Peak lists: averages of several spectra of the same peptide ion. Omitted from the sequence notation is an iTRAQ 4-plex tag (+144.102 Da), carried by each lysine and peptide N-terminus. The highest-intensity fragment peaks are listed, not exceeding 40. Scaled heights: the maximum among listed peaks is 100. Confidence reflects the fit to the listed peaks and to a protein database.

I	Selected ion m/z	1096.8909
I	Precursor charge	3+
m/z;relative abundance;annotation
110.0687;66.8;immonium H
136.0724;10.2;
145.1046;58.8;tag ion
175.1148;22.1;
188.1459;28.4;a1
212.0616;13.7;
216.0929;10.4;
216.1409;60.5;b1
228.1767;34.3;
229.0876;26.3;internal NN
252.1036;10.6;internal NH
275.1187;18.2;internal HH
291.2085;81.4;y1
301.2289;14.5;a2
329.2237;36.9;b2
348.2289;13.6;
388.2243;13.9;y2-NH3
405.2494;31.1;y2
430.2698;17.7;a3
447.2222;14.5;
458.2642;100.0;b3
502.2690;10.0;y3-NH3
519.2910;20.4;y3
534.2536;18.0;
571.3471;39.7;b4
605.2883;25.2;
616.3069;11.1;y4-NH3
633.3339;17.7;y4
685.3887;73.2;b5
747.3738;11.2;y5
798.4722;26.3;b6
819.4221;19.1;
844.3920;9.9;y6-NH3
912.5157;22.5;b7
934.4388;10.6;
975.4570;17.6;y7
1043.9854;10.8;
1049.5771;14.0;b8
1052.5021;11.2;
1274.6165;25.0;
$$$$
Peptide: AIELNINHHHVNNDKEFNNNNNNK (prob. 99%)
Mods: only the fixed ones
Calculated monoisotopic mass: 3287.6510 Da
Intensity explained: 78%
Cleavages seen: 14 of 23

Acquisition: The origin of the sample is Plasmodium falciparum. Ions fragmented via HCD.